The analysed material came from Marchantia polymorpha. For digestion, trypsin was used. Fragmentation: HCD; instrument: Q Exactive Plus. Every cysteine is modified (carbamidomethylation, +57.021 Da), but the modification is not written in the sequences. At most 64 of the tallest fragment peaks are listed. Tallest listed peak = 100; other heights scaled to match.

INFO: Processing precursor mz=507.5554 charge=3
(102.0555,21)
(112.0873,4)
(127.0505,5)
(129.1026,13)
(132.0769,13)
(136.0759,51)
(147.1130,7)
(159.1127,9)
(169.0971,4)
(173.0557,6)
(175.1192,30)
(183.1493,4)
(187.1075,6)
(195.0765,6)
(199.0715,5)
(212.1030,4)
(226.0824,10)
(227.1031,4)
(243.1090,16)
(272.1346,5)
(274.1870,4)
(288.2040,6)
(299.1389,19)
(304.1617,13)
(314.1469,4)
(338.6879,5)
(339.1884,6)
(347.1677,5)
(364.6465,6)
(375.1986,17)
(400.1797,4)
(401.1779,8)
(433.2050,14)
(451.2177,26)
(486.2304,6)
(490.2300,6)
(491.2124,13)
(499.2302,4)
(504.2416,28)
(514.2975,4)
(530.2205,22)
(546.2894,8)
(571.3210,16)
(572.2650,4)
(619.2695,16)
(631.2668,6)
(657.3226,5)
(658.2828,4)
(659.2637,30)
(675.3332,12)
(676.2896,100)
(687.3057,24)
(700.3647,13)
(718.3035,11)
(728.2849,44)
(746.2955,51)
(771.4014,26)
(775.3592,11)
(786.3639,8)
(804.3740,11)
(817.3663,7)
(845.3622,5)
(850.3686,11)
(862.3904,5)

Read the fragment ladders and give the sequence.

Precursor m/z = 507.5554, charge = 3+, neutral mass = 1519.644 Da.

For the y series, read from the C-terminus and start from water plus a proton (19.018):
y1 175.1192: +156.1014 = R
y2 304.1617: +129.0425 = E
y3 375.1986: +71.0369 = A
y4 504.2416: +129.0430 = E
y5 619.2695: +115.0279 = D
y6 676.2896: +57.0201 = G
y7 775.3592: +99.0696 = V
y8 862.3904: +87.0312 = S
From the final y ion to the whole peptide (MH+): 658.26 = a stretch of undetermined residues

b-ion series, N-terminus onward, starting at 1.007 (a proton):
b2 272.1346: +271.1273 = perhaps D + R (order unknown)
b3 401.1779: +129.0433 = E
b4 530.2205: +129.0426 = E
b5 659.2637: +129.0432 = E
b6 746.2955: +87.0318 = S
b7 845.3622: +99.0667 = V

Result: [271.1273]EEESVGDEAER, incomplete where a mass is shown.

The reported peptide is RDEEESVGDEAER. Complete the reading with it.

RD weighs 271.128, for the gap of 271.1273.
Its calculated mass is 1519.639 Da, and the precursor gives 1519.644.

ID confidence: confident
Marked peaks:
mz,ion
102.0555,imm(E)
112.0873,imm(R-NH3)
159.1127,SV-CO internal
169.0971,SV-H2O internal
173.0557,GD internal
175.1192,y(1)
187.1075,SV internal
272.1346,b(2)
304.1617,y(2)
364.6465,b(6)-H2O++
375.1986,y(3)
401.1779,b(3)
486.2304,y(4)-H2O
504.2416,y(4)
530.2205,b(4)
619.2695,y(5)
631.2668,a(5)
658.2828,y(6)-H2O
659.2637,b(5)
676.2896,y(6)
718.3035,a(6)
728.2849,b(6)-H2O
746.2955,b(6)
775.3592,y(7)
817.3663,a(7)
845.3622,b(7)
862.3904,y(8)